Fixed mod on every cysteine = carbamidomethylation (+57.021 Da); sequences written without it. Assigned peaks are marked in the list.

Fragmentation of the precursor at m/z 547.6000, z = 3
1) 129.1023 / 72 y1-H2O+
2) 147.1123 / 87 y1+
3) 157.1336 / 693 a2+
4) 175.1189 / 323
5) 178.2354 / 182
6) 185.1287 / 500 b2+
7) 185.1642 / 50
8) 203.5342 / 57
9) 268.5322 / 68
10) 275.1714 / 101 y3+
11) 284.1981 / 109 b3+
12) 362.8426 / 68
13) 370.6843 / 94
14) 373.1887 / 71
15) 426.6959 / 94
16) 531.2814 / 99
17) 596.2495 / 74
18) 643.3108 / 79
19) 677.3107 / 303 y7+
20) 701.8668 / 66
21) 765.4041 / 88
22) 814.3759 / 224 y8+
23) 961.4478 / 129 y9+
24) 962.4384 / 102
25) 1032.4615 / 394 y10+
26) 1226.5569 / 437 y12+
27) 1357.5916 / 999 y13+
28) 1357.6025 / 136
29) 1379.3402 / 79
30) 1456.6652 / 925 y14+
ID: ALVMGHAFHGDTEGAK
Est. probability: 99%
Other candidates: nothing close
Precursor mass error: +0.3 ppm
Matched intensity: 74%
Cleavages seen: 9 of 15
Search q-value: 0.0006
Organism: Trichoplusia ni
Residues whose order the peaks leave open: A1-L2, G5-H6, G10-E13, G14-A15

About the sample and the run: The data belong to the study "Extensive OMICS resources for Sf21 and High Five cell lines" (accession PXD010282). Species in the dataset: Spodoptera frugiperda and Trichoplusia ni. Recorded for this sample: strain: High Five; material: cells; extract: tryptic peptides, high pH reversed-phase prefractionated; method: MaxQuant Andromeda peak list, HCD FTMS. Protein digestion was performed with trypsin. Fragments with a clear isotope pattern were recalculated as singly charged ions.